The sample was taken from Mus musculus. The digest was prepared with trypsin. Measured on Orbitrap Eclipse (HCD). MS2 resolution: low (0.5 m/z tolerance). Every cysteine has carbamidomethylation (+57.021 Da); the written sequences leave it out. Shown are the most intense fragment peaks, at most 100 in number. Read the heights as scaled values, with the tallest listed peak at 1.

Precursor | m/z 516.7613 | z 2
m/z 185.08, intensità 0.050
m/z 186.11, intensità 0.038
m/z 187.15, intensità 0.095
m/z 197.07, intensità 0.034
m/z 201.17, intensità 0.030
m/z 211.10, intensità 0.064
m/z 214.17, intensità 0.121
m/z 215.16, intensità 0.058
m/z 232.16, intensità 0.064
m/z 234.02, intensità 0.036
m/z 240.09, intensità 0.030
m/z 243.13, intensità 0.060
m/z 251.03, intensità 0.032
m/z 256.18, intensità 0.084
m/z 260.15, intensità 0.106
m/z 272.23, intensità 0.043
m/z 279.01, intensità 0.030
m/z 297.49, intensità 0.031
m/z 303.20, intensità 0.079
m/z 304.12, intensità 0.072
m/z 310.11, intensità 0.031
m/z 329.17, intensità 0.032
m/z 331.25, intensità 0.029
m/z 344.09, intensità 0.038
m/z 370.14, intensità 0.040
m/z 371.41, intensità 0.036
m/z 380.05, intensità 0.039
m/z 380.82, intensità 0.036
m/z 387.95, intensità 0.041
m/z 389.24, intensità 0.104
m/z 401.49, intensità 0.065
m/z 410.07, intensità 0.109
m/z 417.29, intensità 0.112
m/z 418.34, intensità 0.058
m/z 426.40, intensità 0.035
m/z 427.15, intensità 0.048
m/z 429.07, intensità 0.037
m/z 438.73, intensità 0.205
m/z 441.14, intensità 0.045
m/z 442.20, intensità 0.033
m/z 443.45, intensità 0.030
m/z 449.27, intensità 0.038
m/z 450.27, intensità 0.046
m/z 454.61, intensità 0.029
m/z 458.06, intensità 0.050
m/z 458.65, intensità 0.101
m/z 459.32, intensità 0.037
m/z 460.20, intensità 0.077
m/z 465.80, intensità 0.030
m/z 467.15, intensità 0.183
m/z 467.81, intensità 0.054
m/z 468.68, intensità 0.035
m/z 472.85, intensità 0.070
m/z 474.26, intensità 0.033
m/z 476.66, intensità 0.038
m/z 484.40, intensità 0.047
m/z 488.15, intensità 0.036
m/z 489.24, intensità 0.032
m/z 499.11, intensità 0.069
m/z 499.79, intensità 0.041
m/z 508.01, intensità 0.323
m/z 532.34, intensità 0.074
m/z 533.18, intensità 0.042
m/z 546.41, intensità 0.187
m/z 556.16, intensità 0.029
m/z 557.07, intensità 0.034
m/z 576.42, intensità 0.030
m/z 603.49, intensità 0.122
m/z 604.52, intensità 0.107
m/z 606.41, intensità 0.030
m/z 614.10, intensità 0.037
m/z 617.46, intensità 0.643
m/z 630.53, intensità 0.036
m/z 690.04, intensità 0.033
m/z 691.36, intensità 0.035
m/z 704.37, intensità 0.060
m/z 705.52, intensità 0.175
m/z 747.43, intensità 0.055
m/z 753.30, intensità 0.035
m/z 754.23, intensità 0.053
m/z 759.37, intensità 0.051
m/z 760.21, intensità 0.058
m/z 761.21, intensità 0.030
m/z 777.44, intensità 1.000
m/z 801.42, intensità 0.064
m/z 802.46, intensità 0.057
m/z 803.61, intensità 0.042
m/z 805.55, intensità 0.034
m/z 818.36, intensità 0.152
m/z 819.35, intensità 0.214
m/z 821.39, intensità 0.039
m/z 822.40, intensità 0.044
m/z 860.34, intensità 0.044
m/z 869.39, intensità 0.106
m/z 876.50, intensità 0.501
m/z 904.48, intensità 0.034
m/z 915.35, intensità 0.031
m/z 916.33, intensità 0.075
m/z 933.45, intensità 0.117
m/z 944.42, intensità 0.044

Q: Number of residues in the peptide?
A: 9 residues.

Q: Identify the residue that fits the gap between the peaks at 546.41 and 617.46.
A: The gap equals 71.05 and corresponds to alanine (A), which has a residue mass of 71.04.

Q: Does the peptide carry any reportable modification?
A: No reportable modification.

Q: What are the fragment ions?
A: 417.29 (y3 +IER) | 546.41 (y4 +E) | 617.46 (y5 +A) | 777.44 (y6 +C) | 389.24 (y6^2) | 876.50 (y7 +V) | 438.73 (y7^2) | 256.18 (b3 +GVV) | 759.37 (y6-18) | 508.01 (precursor-18^2)

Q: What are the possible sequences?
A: GVVCAEIER
Match probability: 0.99

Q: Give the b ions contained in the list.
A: b3.

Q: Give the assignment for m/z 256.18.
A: m/z 256.18 represents b3, namely the first 3 residues (GVV), charge 1+.